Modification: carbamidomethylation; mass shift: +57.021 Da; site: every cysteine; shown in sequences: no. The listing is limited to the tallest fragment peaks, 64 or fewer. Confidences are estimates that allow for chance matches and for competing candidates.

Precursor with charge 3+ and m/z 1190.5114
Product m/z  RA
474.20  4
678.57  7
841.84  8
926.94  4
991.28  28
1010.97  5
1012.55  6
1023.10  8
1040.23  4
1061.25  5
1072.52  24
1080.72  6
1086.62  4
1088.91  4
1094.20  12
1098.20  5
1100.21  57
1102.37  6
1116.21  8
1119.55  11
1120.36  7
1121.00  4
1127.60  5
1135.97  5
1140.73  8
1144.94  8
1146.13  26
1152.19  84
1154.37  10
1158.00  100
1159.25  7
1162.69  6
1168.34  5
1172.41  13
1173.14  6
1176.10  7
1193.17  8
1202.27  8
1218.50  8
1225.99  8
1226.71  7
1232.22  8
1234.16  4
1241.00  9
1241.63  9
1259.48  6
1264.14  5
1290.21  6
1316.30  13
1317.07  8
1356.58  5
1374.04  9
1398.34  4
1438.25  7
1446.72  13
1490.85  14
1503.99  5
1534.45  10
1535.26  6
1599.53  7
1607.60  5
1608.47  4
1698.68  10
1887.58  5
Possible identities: {"S(ph)STFSSFDNDIENHLIGGHNVVQPTDMEENR": "40%", "SS(ph)TFSSFDNDIENHLIGGHNVVQPTDMEENR": "35%", "SST(ph)FSSFDNDIENHLIGGHNVVQPTDMEENR": "15%", "SSTFS(ph)SFDNDIENHLIGGHNVVQPTDMEENR": "5%"}
The peaks do not settle the modification site.
Source protein: TBC1 domain family member 1 (Tbc1d1, Q60949); Protein's organism: Mus musculus; Precursor neutral mass: 3568.512 Da
What each peak is for the first candidate:
1158.00 → p-98^3
1100.21 → b30-98^3 or y29-18^3
991.28 → y8
1490.85 → y26^2
1446.72 → b26^2
1316.30 → y23^2
1119.55 → y9
1534.45 → y27^2
1698.68 → b30^2
1241.00 → b23-98^2
1374.04 → y24^2
841.84 → y15^2
1144.94 → y20^2
1023.10 → y27^3 or y18^2
1218.50 → y10
1225.99 → b22^2
1120.36 → y9 M+1
1080.72 → y19^2
1102.37 → y9-17
1168.34 → b10
1127.60 → b21-98^2

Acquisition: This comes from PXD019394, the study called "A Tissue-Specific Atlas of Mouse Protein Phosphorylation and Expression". The sample was taken from Mus musculus. Sample details: run type: fraction series; material: testis; extract: phosphopeptides, SCX-IMAC enrichment; fraction: 9. Digest: trypsin. MS2 spectra: CID, acquired on LTQ Orbitrap. Fragment tolerance: 0.5 m/z.